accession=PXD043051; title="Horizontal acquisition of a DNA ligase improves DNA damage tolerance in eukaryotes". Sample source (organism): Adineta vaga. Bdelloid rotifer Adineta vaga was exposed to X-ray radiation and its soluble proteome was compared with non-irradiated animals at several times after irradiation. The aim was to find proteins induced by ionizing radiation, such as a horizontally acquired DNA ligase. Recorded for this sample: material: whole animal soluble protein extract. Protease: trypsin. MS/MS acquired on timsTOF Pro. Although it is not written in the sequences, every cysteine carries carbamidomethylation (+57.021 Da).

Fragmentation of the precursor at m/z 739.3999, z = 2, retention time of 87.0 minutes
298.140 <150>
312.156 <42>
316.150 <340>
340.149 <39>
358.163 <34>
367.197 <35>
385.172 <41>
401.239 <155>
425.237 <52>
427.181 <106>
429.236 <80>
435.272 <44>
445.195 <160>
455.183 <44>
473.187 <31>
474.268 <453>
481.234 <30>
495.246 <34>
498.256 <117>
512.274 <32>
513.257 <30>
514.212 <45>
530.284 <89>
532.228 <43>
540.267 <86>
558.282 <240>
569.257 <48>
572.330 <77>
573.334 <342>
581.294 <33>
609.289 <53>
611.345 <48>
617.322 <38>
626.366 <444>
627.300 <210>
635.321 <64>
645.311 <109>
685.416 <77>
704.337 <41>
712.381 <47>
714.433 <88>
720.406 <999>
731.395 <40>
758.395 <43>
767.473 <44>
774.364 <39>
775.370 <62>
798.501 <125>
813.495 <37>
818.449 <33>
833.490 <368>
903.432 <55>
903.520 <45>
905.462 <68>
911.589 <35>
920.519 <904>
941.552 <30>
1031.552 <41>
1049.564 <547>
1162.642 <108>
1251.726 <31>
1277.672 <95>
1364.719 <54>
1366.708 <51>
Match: LSDLESIFVGLER
Conf.: 0.99
Close rivals: none
Calculated mass: 1476.7824 Da; Precursor mass error: +1.9 ppm; Cleavages seen: 9 of 12; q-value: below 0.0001; Neutral mass: 1476.785 Da; Residues whose order the peaks leave open: G10-R13
Annotation:
720.41	y6
920.52	y8
1049.56	y9
474.27	y4
833.49	y7
573.33	y5
316.15	b3
558.28	b5
627.30	b6-H2O
445.20	int SDLE
401.24	a4
298.14	b3-H2O
645.31	b6
1162.64	y10
1277.67	y11
530.28	a5
540.27	b5-H2O
429.24	b4
905.46	b8
1364.72	y12
758.40	b7
1031.55	y9-H2O
340.15	int DLE-H2O
358.16	int DLE